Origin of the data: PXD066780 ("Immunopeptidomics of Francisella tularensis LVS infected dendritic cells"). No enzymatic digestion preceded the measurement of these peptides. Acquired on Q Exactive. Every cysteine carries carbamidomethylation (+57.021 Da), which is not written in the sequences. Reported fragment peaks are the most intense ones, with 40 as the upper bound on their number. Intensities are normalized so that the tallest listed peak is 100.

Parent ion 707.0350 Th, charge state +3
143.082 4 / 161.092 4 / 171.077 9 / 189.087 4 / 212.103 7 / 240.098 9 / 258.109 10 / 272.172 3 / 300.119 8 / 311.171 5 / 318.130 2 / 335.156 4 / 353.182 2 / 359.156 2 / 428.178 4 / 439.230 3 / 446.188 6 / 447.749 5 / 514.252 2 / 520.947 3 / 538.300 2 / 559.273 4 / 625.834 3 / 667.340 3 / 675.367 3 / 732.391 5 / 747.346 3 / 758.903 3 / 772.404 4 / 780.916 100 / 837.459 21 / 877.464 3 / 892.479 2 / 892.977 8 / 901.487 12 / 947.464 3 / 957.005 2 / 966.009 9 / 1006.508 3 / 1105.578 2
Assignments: 272.172 (y2); 447.749 (y8^2); 625.834 (y11^2); 675.367 (y12^2); 732.391 (y13^2); 780.916 (y14^2); 901.487 (y16^2); 966.009 (y17^2); 189.087 (b2); 318.130 (b3); 446.188 (b4); 559.273 (b5); 877.464 (y8-17); 1006.508 (y9-17); 1105.578 (y10-17); 772.404 (y14-17^2); 892.479 (y16-18^2); 892.977 (y16-17^2); 957.005 (y17-18^2); 171.077 (b2-18); 300.119 (b3-18); 428.178 (b4-18); 161.092 (a2); 212.103 (int. PN); 240.098 (int. EQ-18); 258.109 (int. EQ); 311.171 (int. PNV); 353.182 (int. GPTP); 359.156 (int. TEQ); 439.230 (int. PNVQ); 538.300 (int. PNVQV); 667.340 (int. PNVQVE)
Call: STEQLPNVQVEGPTPNRPR
Match confidence: 98%
Molecular formula: C89H147N29O31 | Bonds covered: 9 of 18 | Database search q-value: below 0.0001 | Source protein: Cytokine receptor common subunit beta (Csf2rb, P26955) | Protein positions: 565-583 | Species: Mus musculus | Measured neutral mass: 2118.083 Da